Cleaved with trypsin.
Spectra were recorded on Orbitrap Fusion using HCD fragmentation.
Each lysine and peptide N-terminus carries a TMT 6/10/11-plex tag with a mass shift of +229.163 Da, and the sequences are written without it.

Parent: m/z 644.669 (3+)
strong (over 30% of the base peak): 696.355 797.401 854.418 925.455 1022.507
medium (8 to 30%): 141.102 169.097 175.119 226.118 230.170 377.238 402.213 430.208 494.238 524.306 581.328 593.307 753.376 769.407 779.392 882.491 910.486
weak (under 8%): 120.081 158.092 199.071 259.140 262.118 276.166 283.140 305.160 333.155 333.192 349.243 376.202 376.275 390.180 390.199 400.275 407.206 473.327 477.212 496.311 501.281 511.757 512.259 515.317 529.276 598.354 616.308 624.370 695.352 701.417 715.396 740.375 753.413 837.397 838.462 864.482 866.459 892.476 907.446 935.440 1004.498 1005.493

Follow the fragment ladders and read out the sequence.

Precursor m/z = 644.669, charge = 3+, neutral mass = 1930.985 Da.

y series read C-terminus first; origin at water plus a proton (19.018):
y1 175.119: +156.101 = R
y2 276.166: +101.047 = T
y3 407.206: +131.040 = M
y4 494.238: +87.032 = S
y5 593.307: +99.069 = V
y6 740.375: +147.068 = F
y 854.418: +114.043 = a mass that would fit N, or G + G
y 925.455: +71.037 = A
y 1022.507: +97.052 = P
How far from the last y ion to MH+? 909.49 = unidentified residues

b fragments, read from the N-terminus, starting with one proton (1.007):
b1 377.238: +376.231 = F with the terminal +229.16
b2 524.306: +147.068 = F
b3 581.328: +57.022 = G
b4 696.355: +115.027 = D
b5 797.401: +101.046 = T
b6 910.486: +113.085 = L/I

Together the steps give FFGDTLPA[114.043 Da]FVSMTR, with each open stretch written as its mass. L is written for L/I.

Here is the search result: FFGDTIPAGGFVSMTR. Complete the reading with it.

114.043 = GG (calculated 114.043)
The whole peptide comes to 1930.981 Da, against 1930.985 measured.

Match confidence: 99%
Ions assigned: {"120.081": "F immonium", "141.102": "internal PA-CO", "158.092": "y1-NH3", "169.097": "internal PA", "175.119": "y1", "226.118": "internal PAG", "230.170": "tag ion", "259.140": "y2-NH3", "262.118": "internal GGF", "276.166": "y2", "283.140": "internal PAGG", "333.155": "internal AGGF", "349.243": "a1", "377.238": "b1", "390.180": "y3-NH3", "390.199": "y7-H2O++", "407.206": "y3", "430.208": "internal PAGGF", "477.212": "y4-NH3", "494.238": "y4", "496.311": "a2", "511.757": "y10++", "512.259": "y10++ isotope", "524.306": "b2", "529.276": "internal PAGGFV", "581.328": "b3", "593.307": "y5", "696.355": "b4", "740.375": "y6", "769.407": "a5", "779.392": "b5-H2O", "797.401": "b5", "837.397": "y8-NH3", "854.418": "y8", "882.491": "a6", "892.476": "b6-H2O", "907.446": "y9-H2O", "910.486": "b6", "925.455": "y9", "1004.498": "y10-H2O", "1022.507": "y10"}